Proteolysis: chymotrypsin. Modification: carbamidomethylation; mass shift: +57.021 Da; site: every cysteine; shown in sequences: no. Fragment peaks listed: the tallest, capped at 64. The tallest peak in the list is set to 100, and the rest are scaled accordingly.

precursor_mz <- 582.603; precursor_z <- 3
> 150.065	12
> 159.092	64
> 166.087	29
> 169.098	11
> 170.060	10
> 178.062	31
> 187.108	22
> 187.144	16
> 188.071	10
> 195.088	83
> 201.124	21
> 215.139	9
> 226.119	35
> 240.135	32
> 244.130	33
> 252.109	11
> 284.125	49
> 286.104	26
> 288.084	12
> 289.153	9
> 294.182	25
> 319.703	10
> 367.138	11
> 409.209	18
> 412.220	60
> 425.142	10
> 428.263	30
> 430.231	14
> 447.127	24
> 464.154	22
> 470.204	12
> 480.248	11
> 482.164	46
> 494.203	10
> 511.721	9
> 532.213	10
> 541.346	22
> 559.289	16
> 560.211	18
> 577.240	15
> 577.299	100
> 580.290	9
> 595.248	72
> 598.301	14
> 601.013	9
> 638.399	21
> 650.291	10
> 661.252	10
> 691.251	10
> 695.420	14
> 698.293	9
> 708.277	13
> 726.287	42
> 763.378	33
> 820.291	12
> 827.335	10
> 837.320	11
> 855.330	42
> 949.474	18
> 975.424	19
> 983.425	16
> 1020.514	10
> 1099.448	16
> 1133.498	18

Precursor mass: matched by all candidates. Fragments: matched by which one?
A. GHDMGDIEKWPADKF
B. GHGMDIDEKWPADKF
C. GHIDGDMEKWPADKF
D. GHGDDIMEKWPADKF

D: GHGDDIMEKWPADKF.

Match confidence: 0.99
Labelled peaks: {"159.092": "imm. W", "166.087": "y1", "169.098": "int PA", "195.088": "b2", "244.130": "int DK", "252.109": "b3", "284.125": "int PAD", "288.084": "int GDD", "289.153": "y5++", "294.182": "y2", "367.138": "b4", "409.209": "y3", "412.220": "int PADK", "425.142": "int HGDD", "464.154": "b5-H2O", "470.204": "int WPAD", "480.248": "y4", "482.164": "b5", "559.289": "y5-H2O", "577.240": "b6-H2O", "577.299": "y5", "595.248": "b6", "698.293": "a7", "708.277": "b7-H2O", "726.287": "b7", "763.378": "y6", "827.335": "a8", "837.320": "b8-H2O", "855.330": "b8", "983.425": "b9", "1020.514": "y8"}